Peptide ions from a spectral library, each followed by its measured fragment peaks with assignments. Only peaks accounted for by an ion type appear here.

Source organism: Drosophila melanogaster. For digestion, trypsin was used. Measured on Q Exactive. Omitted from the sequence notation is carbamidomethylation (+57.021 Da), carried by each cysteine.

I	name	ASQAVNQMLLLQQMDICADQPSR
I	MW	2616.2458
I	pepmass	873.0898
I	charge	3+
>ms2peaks
104.053 | 5 <imm M>
175.119 | 10 <y1>
227.176 | 5 <int(LL)>
242.150 | 16 <int(LQ)>
243.109 | 12 <int(NQ)>
257.125 | 13 <int(QQ)>
269.125 | 8 <b3-H2O>
287.135 | 17 <b3>
342.177 | 6 <y3-NH3>
347.102 | 7 <int(CAD)>
358.172 | 30 <b4>
359.204 | 79 <y3>
370.209 | 6 <int(LQQ)>
374.150 | 8 <int(NQM)>
375.132 | 8 <int(QMD)>
417.183 | 5 <y7^2>
429.246 | 5 <a5>
439.229 | 5 <b5-H2O>
457.239 | 18 <b5>
469.253 | 9 <y4-H2O>
470.241 | 10 <y4-NH3>
487.263 | 51 <y4>
602.289 | 31 <y5>
651.783 | 5 <y11-H2O^2>
673.328 | 37 <y6>
682.320 | 6 <b7-NH3>
699.344 | 8 <b7>
830.384 | 19 <b8>
833.358 | 100 <y7>
925.450 | 5 <b9-H2O>
943.465 | 21 <b9>
946.443 | 43 <y8>
1039.523 | 12 <b10-NH3>
1056.550 | 27 <b10>
1061.472 | 85 <y9>
1169.630 | 9 <b11>
1192.506 | 69 <y10>
1303.550 | 10 <y11-NH3>
1320.570 | 29 <y11>
1430.615 | 30 <y12-H2O>
1448.632 | 10 <y12>
//
Confidence: 0.99

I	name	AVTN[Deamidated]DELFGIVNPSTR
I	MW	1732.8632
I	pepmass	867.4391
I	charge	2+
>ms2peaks
120.081 | 5 <imm F>
143.117 | 17 <a2>
171.113 | 16 <b2>
173.128 | 6 <int(VT-CO)>
175.118 | 3 <y1>
201.124 | 5 <int(VT)>
213.161 | 5 <int(IV)>
314.099 | 3 <int(TN[Deamidated]D-H2O)>
332.109 | 20 <int(TN[Deamidated]D)>
360.103 | 6 <int(N[Deamidated]DE)>
443.224 | 3 <y4-NH3>
460.251 | 42 <y4>
461.153 | 4 <int(TN[Deamidated]DE)>
473.188 | 5 <int(N[Deamidated]DEL)>
574.297 | 42 <y5>
631.256 | 4 <b6>
673.361 | 56 <y6>
782.381 | 6 <y14^2>
786.440 | 14 <y7>
843.467 | 100 <y8>
891.406 | 5 <b8>
990.537 | 85 <y9>
1103.600 | 13 <y10>
1232.658 | 15 <y11>
1563.770 | 6 <y14>
//
Confidence: 0.90

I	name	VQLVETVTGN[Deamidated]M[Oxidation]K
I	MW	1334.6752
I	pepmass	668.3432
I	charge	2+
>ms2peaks
101.070 | 14 <imm Q>
102.056 | 4 <imm E>
129.102 | 16 <y1-H2O>
147.113 | 7 <y1>
200.140 | 8 <a2>
201.123 | 6 <int(TV)>
211.108 | 32 <b2-NH3>
228.134 | 100 <b2>
230.150 | 7 <y2-CH4SO>
242.151 | 4 <int(QL)>
294.149 | 45 <y2>
341.218 | 46 <b3>
440.285 | 4 <b4>
498.230 | 4 <y9^2>
567.240 | 19 <y5>
666.307 | 6 <y6>
767.358 | 7 <y7>
896.409 | 43 <y8>
995.471 | 11 <y9>
1044.561 | 9 <y10-CH4SO>
1108.543 | 24 <y10>
//
Confidence: 0.99

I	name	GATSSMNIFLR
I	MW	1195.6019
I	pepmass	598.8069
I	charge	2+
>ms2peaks
101.071 | 14 <a2>
104.053 | 8 <imm M>
120.081 | 55 <imm F>
129.066 | 11 <b2>
175.119 | 33 <y1>
212.103 | 11 <b3-H2O>
230.113 | 12 <b3>
288.202 | 13 <y2>
435.273 | 23 <y3>
662.394 | 47 <y5>
793.439 | 32 <y6>
880.462 | 79 <y7>
967.492 | 100 <y8>
//
Confidence: 0.99